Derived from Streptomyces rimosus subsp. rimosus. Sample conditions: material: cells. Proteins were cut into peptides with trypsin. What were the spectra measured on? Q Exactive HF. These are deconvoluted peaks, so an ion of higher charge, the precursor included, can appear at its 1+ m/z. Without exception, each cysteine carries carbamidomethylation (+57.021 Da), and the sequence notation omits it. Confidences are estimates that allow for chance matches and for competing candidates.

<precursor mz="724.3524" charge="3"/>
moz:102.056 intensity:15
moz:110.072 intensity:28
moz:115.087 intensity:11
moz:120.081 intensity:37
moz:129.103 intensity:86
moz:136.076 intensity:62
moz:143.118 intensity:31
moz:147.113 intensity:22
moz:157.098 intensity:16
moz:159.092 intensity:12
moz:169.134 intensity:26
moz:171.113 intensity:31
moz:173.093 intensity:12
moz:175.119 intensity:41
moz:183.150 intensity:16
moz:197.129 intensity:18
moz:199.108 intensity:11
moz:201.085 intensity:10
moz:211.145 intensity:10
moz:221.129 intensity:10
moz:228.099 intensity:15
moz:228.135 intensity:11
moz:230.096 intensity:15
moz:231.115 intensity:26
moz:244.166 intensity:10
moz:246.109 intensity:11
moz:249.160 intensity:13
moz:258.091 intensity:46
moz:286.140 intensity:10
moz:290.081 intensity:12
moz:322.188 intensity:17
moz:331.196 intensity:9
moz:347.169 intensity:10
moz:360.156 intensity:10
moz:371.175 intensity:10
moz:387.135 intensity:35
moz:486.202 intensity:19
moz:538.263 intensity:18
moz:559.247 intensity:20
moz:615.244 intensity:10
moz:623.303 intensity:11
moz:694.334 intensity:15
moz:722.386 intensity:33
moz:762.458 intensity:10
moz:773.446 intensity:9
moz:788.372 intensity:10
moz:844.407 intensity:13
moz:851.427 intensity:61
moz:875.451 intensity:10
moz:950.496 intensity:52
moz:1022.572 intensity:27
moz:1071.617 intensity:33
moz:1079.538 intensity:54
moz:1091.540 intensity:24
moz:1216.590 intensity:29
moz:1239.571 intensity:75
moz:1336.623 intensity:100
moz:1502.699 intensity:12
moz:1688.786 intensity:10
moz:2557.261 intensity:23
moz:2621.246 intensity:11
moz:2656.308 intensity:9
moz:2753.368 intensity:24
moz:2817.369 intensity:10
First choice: AVEPVTLDDDATLHAMGYPR
Probability: 0.60
Neutral mass: 2170.035 Da
Annotation: {"136.076": "immonium Y", "175.119": "y(1)", "171.113": "b(2)", "143.118": "a(2)", "110.072": "immonium H", "102.056": "immonium E", "694.334": "y(6)", "623.303": "y(5)"}